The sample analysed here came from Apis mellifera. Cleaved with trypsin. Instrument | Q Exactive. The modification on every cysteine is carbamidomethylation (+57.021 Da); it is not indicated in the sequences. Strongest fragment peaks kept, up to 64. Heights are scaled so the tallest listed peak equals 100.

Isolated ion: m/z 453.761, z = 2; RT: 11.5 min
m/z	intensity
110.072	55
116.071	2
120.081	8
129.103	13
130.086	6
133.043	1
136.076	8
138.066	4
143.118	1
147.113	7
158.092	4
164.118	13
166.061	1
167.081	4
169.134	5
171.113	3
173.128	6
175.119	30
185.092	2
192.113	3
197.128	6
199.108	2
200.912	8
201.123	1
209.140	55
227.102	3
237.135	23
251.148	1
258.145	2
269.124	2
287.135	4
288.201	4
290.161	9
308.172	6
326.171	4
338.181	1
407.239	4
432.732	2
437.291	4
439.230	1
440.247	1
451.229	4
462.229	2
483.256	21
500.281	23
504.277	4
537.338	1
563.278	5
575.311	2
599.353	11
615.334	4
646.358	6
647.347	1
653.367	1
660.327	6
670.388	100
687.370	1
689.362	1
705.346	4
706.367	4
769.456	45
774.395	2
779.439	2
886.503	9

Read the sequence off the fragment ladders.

The precursor m/z of 453.761 at charge 2+ translates to a neutral mass of 905.507 Da.

Series: y; read from: C-terminus; start: water plus a proton (19.018):
y1 175.119: +156.101 = R
y ion 500.281: +325.162 = an unassigned stretch
y ion 599.353: +99.072 = V
y ion 670.388: +71.035 = A
y ion 769.456: +99.068 = V
Final y -> MH+: 137.06 = H

Starting from a proton (1.007), the b series reads from the N-terminus:
b2 237.135: +236.128 = a gap that fits H + V (order open)
b3 308.172: +71.037 = A
b4 407.239: +99.067 = V

Sequence with mass gaps: HVAV<325.162>R.

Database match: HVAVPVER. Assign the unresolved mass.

PVE weighs 325.164, for the gap of 325.162.
The peptide's calculated mass is 905.508 Da.

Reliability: high
Peak labels: 670.388: y(6); 209.140: a(2); 110.072: imm. H; 769.456: y(7); 175.119: y(1); 237.135: b(2); 500.281: y(4); 483.256: y(4)-NH3; 599.353: y(5); 290.161: b(3)-H2O; 308.172: b(3); 197.128: VP internal; 169.134: VP-CO internal; 326.171: PVE internal; 407.239: b(4); 287.135: y(2)-NH3; 158.092: y(1)-NH3; 171.113: VA internal; 653.367: y(6)-NH3; 143.118: VA-CO internal